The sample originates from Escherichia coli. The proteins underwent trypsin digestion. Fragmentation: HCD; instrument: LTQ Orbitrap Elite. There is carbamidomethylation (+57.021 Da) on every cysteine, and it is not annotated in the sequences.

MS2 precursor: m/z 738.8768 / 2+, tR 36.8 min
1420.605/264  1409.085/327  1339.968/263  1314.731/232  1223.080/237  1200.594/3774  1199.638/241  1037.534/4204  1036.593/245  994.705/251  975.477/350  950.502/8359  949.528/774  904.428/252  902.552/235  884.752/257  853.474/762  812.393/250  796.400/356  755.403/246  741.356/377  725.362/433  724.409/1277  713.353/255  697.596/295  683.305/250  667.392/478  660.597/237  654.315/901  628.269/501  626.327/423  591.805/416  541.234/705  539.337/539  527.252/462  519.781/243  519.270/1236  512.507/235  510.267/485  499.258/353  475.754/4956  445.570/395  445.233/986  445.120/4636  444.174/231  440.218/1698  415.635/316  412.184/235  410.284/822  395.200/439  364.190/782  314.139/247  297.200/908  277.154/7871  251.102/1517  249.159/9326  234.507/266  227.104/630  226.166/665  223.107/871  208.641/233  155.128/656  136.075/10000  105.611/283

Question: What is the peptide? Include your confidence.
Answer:
1. YLYSPEGQEIAAK[Label:13C(6)15N(2)]	99%

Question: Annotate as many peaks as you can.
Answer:
136.075  immonium Y
155.128  y1
223.107  YS-CO internal
226.166  y2
227.104  PE internal
249.159  a2
251.102  YS internal
277.154  b2
297.200  y3
410.284  y4
412.184  PEGQ internal
440.218  b3
444.174  EGQE internal
475.754  y9²⁺
499.258  a4
510.267  y10-H2O²⁺
519.270  y10²⁺
527.252  b4
591.805  y11-H2O²⁺
667.392  y6
724.409  y7
950.502  y9
1037.534  y10
1200.594  y11

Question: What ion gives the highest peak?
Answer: Peak m/z 136.075 -> immonium Y: the immonium ion of tyrosine.

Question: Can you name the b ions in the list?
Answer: b2, b3 and b4.

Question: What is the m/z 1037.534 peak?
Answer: m/z 1037.534: y10, the last 10 residues (SPEGQEIAAK), charge 1+.

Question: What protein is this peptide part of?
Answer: Sulfate-binding protein (sbp, P0AG78), residues 264 to 276.